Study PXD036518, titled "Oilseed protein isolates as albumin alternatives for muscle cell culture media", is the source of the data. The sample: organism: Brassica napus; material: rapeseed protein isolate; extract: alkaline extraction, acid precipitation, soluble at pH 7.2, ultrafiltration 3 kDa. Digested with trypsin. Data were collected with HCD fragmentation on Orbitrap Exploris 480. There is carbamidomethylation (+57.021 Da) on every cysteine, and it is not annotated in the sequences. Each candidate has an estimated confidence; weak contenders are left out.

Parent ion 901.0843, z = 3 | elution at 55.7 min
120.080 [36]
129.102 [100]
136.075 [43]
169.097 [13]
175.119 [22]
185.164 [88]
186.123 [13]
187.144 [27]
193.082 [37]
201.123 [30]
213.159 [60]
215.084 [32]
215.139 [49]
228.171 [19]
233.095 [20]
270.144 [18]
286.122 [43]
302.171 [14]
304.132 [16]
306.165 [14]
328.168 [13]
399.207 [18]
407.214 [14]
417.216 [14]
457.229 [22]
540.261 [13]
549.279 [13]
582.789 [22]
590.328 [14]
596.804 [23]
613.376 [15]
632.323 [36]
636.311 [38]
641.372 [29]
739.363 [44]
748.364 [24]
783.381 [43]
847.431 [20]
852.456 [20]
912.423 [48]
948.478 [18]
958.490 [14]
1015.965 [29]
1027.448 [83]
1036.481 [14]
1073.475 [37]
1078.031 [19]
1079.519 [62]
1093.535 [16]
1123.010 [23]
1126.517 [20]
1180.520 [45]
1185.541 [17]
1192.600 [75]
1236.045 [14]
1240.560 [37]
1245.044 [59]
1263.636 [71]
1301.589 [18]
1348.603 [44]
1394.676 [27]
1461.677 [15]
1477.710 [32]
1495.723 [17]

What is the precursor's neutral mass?
The expression (m/z − 1.00728) × 3 evaluates to 2700.231 Da.

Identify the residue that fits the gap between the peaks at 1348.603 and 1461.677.
The step is 113.074; leucine or isoleucine (L/I) has residue mass 113.084 and matches it.

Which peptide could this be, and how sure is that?
VLEDVDADRDGYINVDEFSTLCR (confidence 0.99)

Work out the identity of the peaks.
Imm-F	120.080
Imm-Y	136.075
y1+	175.119
a2+	185.164
internal TL-CO	187.144
b2+	213.159
internal TL	215.139
internal STL	302.171
b4+	457.229
y4+	549.279
y5+	636.311
y6+	783.381
y7+	912.423
y17++	1015.965
y8+	1027.448
y18++	1073.475
y19++	1123.010
y9+	1126.517
y20++	1180.520
b11+	1185.541
y21-H2O++	1236.045
y10+	1240.560
y21++	1245.044
y22++	1301.589
b12+	1348.603
b13+	1461.677
Probable co-eluting peptide: VKFSQQETMLAMTLSS [z=2] - y2+ 193.082, b2+ 228.171, y3+ 306.165, y4+ 407.214, b5+ 590.328, b7+ 847.431, b8+ 948.478, b9+ 1079.519, b10+ 1192.600, b11+ 1263.636, b12+ 1394.676, b13+ 1495.723